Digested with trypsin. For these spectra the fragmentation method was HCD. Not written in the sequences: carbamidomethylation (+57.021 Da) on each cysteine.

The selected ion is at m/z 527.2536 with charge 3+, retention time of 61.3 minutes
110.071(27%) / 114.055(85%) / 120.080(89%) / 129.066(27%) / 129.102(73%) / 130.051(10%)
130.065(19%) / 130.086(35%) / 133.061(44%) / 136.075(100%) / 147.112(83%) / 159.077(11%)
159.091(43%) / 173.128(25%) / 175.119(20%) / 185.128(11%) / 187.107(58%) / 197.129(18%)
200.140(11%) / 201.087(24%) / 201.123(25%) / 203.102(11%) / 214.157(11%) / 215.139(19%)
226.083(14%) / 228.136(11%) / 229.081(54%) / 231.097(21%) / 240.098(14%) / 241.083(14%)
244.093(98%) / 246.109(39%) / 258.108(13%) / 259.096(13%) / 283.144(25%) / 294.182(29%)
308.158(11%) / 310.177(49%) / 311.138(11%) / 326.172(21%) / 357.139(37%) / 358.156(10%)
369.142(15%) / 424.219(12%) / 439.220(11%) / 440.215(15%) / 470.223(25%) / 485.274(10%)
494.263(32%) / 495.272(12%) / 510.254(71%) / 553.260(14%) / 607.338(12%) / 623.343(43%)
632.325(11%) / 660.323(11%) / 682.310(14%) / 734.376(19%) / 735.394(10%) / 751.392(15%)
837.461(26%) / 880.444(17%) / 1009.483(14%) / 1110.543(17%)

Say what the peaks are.
147.112 y1 +K | 294.182 y2 +F | 623.343 y5 +VTE | 751.392 y6 +Q | 880.444 y7 +E | 1009.483 y8 +E | 1110.543 y9 +T | 114.055 b1 +(ac)-A | 229.081 b2 +D | 357.139 b3 +Q | 470.223 b4 +L | 129.102 y1-H2O | 130.086 y1-NH3 | 734.376 y6-NH3 | 553.260 b5-H2O | 682.310 b6-H2O | 201.087 a2 | 120.080 imm. F

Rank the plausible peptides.
(ac)-ADQLTEEQVTEFK 99%

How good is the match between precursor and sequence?
The expected m/z is 527.2544, making the error -1.5 ppm.

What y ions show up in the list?
y1, y2, y5, y6, y7, y8 and y9.

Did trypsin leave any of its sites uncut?
There are none.